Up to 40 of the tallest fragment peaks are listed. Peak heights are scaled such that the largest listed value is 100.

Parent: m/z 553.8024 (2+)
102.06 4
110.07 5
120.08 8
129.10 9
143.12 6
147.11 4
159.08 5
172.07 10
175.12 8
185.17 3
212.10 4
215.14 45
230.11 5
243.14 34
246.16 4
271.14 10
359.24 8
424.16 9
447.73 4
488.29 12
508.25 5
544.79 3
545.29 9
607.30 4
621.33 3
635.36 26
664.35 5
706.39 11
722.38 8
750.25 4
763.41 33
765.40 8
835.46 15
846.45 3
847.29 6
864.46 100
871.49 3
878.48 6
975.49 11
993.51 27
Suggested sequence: IETGAFELAR
Est. probability: 0.99
Other candidates: none
Modifications: none
Elemental formula: C49H79N13O16
Precursor mass error: +12.2 ppm
Intensity explained: 74%
Protein: Sensory/regulatory protein RpfC (C3Y92_11755, A0A4P6HRE3)
Protein positions: 180-189
Measured neutral mass: 1105.590 Da
Fragment annotation: 102.06: E immonium, 120.08: F immonium, 159.08: int. TG, 175.12: y1, 212.10: int. TGA-H2O, 215.14: a2, 230.11: int. TGA, 243.14: b2, 246.16: y2, 359.24: y3, 488.29: y4, 544.79: prec-H2O^2, 545.29: prec-NH3^2, 635.36: y5, 706.39: y6, 763.41: y7, 846.45: y8-H2O, 864.46: y8, 975.49: y9-H2O, 993.51: y9
Likely interfering peptide: NGVLTITMEK, 2+, precursor 553.30. Ions: 147.11: y1, 172.07: b2, 271.14: b3, 508.25: y4, 621.33: y5, 722.38: y6, 835.46: y7

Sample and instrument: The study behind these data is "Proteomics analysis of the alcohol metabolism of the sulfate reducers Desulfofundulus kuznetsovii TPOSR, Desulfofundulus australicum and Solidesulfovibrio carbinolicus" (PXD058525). Recorded for this sample: material: cells; genotype: wild type; treatment: electron donor: methanol; dose: 20 mM; medium: sulfate basal medium with cobalt and vitamin B12; time: mid-exponential phase. The peptides result from digestion with trypsin. Fragmentation was carried out by HCD, with Orbitrap Exploris 480 as the instrument.